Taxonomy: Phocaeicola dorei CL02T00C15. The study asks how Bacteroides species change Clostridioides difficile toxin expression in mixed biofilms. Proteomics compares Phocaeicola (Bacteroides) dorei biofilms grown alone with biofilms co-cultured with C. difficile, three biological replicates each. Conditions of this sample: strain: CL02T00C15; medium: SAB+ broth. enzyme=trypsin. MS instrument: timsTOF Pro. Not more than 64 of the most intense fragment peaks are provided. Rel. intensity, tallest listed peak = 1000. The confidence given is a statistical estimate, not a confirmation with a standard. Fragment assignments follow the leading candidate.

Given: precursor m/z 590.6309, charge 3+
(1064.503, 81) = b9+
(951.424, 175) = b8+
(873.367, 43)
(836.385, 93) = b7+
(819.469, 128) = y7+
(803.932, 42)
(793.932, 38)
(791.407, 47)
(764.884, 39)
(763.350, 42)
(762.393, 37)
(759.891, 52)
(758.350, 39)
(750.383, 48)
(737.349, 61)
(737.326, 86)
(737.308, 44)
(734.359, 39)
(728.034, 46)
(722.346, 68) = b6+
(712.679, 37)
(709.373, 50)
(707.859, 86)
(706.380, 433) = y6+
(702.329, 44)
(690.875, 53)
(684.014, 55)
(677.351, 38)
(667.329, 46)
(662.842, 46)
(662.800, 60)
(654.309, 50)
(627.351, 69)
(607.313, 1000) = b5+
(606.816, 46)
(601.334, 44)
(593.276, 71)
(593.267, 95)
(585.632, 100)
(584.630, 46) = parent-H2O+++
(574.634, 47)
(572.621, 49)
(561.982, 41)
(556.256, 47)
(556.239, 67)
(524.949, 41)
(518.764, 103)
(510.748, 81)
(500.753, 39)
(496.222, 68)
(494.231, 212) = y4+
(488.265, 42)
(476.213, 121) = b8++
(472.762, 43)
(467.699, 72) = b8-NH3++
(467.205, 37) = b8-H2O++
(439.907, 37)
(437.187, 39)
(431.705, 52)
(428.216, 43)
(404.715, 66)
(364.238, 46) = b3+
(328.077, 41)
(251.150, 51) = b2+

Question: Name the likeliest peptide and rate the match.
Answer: IHINEDNDLVISMEK
Match confidence: 0.99
Runners-up: -

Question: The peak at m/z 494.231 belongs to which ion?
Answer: Peak m/z 494.231 -> y4+: the last 4 residues (SMEK), charge 1+.